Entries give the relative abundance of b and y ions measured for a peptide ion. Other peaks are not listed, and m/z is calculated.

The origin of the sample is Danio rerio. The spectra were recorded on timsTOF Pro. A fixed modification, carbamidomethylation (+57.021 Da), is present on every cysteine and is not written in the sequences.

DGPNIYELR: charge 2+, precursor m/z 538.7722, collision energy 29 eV
270.108 83 b(3)+
288.203 242 y(2)+
384.151 101 b(4)+
417.246 270 y(3)+
497.235 110 b(5)+
580.309 999 y(4)+
660.299 57 b(6)+
693.393 298 y(5)+
807.436 239 y(6)+
902.425 59 b(8)+
904.489 88 y(7)+

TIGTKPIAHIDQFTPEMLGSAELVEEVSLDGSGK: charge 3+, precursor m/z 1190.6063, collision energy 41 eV
348.188 400 y(4)+
463.215 221 y(5)+
501.303 494 b(5)+
576.299 305 y(6)+
638.356 999 b(12)++
663.331 231 y(7)+
681.343 526 y(13)++
711.891 515 b(13)++
762.399 410 y(8)+
762.414 820 b(14)++
875.462 231 b(16)++
891.442 116 y(9)+
940.982 263 b(17)++
997.524 547 b(18)++
1020.484 200 y(10)+
1023.999 873 y(20)++
1026.035 368 b(19)++
1069.551 421 b(20)++
1105.070 620 b(21)++
1119.553 494 y(11)+
1147.647 431 b(11)+
1169.591 105 b(22)++
1212.086 610 y(23)++
1226.133 116 b(23)++
1275.706 379 b(12)+
1340.189 526 b(25)++
1497.760 431 b(28)++
1611.816 242 b(30)++

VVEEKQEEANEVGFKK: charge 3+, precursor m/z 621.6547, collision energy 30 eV
275.208 129 y(2)+
328.187 251 b(3)+
354.208 429 y(6)++
357.195 337 b(6)++
411.229 374 y(7)++
421.716 447 b(7)++
422.276 264 y(3)+
446.748 313 y(8)++
457.229 165 b(4)+
479.298 999 y(4)+
486.238 184 b(8)++
521.756 576 b(9)++
578.366 245 y(5)+
578.778 331 b(10)++
639.820 227 y(11)++
643.299 172 b(11)++
703.867 392 y(12)++
707.409 184 y(6)+
713.383 313 b(6)+
721.344 196 b(13)++
768.389 264 y(13)++
821.452 116 y(7)+
832.910 270 y(14)++
842.425 288 b(7)+
882.444 435 y(15)++
892.489 74 y(8)+
1021.531 129 y(9)+
1150.574 165 y(10)+

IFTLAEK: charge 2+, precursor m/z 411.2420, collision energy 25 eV
261.160 90 b(2)+
276.155 555 y(2)+
347.193 999 y(3)+
362.207 205 b(3)+
460.277 260 y(4)+
546.329 210 b(5)+
561.324 595 y(5)+
675.371 185 b(6)+
708.393 335 y(6)+

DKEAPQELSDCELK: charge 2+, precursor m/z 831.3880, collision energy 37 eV
244.129 85 b(2)+
260.197 226 y(2)+
373.172 94 b(3)+
389.239 236 y(3)+
444.209 999 b(4)+
541.262 519 b(5)+
549.270 179 y(4)+
664.297 207 y(5)+
669.320 377 b(6)+
751.329 368 y(6)+
798.363 471 b(7)+
864.413 424 y(7)+
911.447 85 b(8)+
993.456 405 y(8)+
1218.567 500 y(10)+
1289.604 104 y(11)+
1418.647 198 y(12)+